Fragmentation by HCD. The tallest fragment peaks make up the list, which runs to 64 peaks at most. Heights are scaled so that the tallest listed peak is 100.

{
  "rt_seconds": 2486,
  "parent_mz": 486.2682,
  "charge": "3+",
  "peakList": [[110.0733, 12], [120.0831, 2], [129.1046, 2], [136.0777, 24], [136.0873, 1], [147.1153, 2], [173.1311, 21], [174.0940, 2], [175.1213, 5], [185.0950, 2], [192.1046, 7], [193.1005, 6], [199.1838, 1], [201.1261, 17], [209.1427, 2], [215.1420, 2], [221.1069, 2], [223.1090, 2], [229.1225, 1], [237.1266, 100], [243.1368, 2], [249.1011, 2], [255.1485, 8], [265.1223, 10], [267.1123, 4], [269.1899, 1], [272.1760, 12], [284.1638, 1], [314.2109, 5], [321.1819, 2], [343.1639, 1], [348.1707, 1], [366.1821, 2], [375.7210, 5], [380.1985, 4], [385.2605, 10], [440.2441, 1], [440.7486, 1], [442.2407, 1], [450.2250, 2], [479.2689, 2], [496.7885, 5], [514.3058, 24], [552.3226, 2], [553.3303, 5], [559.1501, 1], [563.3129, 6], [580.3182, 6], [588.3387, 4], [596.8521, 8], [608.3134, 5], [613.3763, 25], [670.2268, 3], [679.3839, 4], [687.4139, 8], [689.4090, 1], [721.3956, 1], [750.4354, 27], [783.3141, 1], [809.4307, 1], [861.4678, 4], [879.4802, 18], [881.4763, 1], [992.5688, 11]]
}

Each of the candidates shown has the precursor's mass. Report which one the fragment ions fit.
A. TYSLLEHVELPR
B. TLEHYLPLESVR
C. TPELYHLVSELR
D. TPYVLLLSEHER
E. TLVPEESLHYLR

Answer: A (TYSLLEHVELPR). b and y ions that find a matching peak: 13 for A, 2 for B, 1 for C, 3 for D and 3 for E.

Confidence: confident, 99%
Ions assigned:
mz,ion
110.0733,imm H
136.0777,imm Y
173.1311,int. SL-CO
175.1213,y1
201.1261,int. SL
215.1420,int. LE-CO
229.1225,int. VE
237.1266,a2
243.1368,int. LE
249.1011,int. EH-H2O
255.1485,y2-NH3
265.1223,b2
267.1123,int. EH
272.1760,y2
314.2109,int. SLL
348.1707,int. EHV-H2O
366.1821,int. EHV
375.7210,y6^2
380.1985,int. LEH
385.2605,y3
440.2441,y7^2
440.7486,y7^2 M+1
479.2689,int. LEHV
496.7885,y8^2
514.3058,y4
553.3303,y9^2
588.3387,y10-NH3^2
596.8521,y10^2
613.3763,y5
750.4354,y6
861.4678,y7-H2O
879.4802,y7
992.5688,y8